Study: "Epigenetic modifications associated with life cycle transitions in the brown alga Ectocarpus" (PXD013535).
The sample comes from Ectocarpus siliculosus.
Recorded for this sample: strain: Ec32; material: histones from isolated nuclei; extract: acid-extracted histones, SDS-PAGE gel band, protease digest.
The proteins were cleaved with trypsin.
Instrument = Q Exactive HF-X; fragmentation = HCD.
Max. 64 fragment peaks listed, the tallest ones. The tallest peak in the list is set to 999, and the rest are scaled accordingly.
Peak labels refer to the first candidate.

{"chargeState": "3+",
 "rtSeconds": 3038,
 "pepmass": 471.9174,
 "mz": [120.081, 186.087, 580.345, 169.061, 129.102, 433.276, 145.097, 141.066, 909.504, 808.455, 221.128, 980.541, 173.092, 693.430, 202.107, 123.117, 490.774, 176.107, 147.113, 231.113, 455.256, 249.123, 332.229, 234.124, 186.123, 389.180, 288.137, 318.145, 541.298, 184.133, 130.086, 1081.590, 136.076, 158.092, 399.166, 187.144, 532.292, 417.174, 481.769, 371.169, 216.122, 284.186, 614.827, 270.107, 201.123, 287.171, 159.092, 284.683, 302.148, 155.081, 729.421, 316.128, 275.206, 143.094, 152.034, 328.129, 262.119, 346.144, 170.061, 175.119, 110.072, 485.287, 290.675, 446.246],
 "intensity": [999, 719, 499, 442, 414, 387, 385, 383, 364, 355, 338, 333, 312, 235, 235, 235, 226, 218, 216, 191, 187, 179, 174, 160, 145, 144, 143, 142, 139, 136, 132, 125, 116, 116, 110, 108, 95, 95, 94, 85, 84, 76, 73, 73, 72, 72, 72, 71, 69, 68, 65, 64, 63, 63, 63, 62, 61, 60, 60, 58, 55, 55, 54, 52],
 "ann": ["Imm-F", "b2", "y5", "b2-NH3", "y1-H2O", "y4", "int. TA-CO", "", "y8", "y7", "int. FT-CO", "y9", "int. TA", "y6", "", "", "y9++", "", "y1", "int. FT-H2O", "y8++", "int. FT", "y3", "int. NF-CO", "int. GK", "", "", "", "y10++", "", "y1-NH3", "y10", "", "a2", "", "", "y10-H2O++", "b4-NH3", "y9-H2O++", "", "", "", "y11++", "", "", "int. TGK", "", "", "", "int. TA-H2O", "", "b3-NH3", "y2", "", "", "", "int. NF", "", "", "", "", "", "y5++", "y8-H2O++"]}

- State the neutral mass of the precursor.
  1412.730 Da [(m/z − 1.00728) × 3].

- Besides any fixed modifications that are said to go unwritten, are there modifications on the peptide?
  No, none.

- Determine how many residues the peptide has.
  13 amino acid residues.

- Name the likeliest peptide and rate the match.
  ANFTATDIFTGKK [almost certain, 99%]